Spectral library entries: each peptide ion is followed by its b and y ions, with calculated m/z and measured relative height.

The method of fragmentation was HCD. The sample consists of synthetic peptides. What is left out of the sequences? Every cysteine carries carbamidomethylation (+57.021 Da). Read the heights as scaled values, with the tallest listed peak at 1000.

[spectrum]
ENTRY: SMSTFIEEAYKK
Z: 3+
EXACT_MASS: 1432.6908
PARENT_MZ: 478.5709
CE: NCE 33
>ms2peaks
767.393=1000 "y6"
880.477=672 "y7"
1027.546=434 "y8"
219.080=409 "b2"
638.351=393 "y5"
514.277=375 "y8++"
608.316=346 "y10++"
509.308=311 "y4"
275.208=308 "y2"
147.113=264 "y1"
438.271=237 "y3"
564.800=161 "y9++"
440.742=113 "y7++"
306.112=49 "b3"
255.158=28 "y4++"
1128.594=25 "y9"
384.200=22 "y6++"
554.228=21 "b5"
673.837=21 "y11++"
1215.626=21 "y10"
407.159=11 "b4"
319.679=11 "y5++"
667.312=7 "b6"

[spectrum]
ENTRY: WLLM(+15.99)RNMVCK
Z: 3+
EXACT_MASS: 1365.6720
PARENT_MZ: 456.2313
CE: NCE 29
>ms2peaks
590.804=1000 "y9++"
534.262=738 "y8++"
307.143=510 "y2"
147.113=340 "y1"
477.720=184 "y7++"
406.212=126 "y3"
300.171=65 "b2"
404.202=49 "y6++"

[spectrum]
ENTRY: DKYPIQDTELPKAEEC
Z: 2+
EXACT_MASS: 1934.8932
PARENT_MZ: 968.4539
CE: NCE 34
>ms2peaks
733.319=1000 "y6"
407.193=823 "b3"
244.129=646 "b2"
179.048=334 "y1"
846.403=145 "y7"
636.266=99 "y5"
308.091=97 "y2"
617.329=72 "b5"
765.361=70 "y13++"
1076.493=66 "y9"
1191.520=59 "y10"
1203.589=59 "b10"
508.171=51 "y4"
846.893=49 "y14++"
504.245=46 "b4"
975.445=35 "y8"
1090.505=35 "b9"
745.388=34 "b6"
961.463=33 "b8"
860.415=30 "b7"
1319.578=27 "y11"
437.134=24 "y3"
750.391=16 "b13++"
814.912=12 "b14++"
1529.715=12 "y13"
910.940=11 "y15++"
660.293=10 "y11++"
879.433=9 "b15++"
1432.662=9 "y12"

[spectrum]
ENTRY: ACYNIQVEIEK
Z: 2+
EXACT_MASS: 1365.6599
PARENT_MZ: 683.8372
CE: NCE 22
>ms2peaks
232.075=1000 "b2"
1135.599=894 "y9"
745.409=643 "y6"
972.536=430 "y8"
622.265=273 "b5"
648.319=270 "y10++"
518.282=264 "y4"
858.493=250 "y7"
617.350=234 "y5"
276.155=179 "y2"
509.181=169 "b4"
395.138=167 "b3"
389.239=147 "y3"
568.303=127 "y9++"
147.113=88 "y1"
849.392=83 "b7"
750.324=56 "b6"
978.435=52 "b8"
1091.519=46 "b9"
1220.562=28 "b10"
1295.630=4 "y10"